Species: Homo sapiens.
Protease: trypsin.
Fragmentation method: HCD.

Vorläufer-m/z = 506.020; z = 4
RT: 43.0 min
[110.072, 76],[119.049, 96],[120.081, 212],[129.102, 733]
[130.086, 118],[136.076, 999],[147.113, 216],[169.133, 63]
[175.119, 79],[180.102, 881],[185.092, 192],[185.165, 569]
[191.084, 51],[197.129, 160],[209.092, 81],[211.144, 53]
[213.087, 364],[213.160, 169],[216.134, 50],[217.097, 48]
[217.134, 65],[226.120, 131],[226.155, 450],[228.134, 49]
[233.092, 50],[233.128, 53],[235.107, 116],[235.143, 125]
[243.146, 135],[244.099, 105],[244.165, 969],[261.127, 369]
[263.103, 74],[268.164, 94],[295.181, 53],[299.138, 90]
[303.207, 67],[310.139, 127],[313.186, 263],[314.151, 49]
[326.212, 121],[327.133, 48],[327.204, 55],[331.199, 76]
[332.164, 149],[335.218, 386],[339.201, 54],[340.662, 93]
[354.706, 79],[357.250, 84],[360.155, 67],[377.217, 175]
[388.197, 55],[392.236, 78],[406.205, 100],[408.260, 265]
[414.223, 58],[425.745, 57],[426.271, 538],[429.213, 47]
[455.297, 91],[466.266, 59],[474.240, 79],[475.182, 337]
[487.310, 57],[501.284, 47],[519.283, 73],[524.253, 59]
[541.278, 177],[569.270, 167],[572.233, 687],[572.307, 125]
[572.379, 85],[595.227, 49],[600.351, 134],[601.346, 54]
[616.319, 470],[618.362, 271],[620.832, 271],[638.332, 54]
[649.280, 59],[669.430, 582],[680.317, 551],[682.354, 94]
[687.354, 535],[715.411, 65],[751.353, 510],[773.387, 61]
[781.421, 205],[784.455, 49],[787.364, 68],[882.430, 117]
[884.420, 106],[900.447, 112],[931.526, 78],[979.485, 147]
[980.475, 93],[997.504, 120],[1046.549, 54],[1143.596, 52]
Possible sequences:
#1 VLNKYYPPDFDPSKIPK (90%)
Modified residues: none; Molecular formula: C97H145N21O26; Calculated monoisotopic mass: 2020.0670 Da; Backbone bonds with an ion: 14 of 16; Protein match: Splicing factor YJU2 (YJU2, Q9BW85); Protein's organism: Homo sapiens; Order not shown by the fragments: V1-L2, S13-K14
Explained peaks: [(120.081, "imm F"), (129.102, "y1-H2O"), (130.086, "y1-NH3"), (136.076, "imm Y"), (147.113, "y1"), (185.165, "a2"), (213.160, "b2"), (226.155, "y2-H2O"), (244.165, "y2"), (310.139, "internal PPD"), (313.186, "internal PSK"), (326.212, "y6-H2O++"), (327.204, "b3"), (335.218, "y6++"), (357.250, "y3"), (360.155, "internal PDF"), (406.205, "internal NKY"), (414.223, "y11+++"), (426.271, "internal PSKI"), (455.297, "b4"), (466.266, "y8++"), (475.182, "internal PDFD"), (569.270, "internal NKYY"), (572.233, "internal PPDFD"), (572.307, "y10++"), (572.379, "y5"), (600.351, "b5-H2O"), (618.362, "b5"), (620.832, "y11++"), (669.430, "y6"), (781.421, "b6"), (784.455, "y7"), (931.526, "y8"), (1046.549, "y9"), (1143.596, "y10")]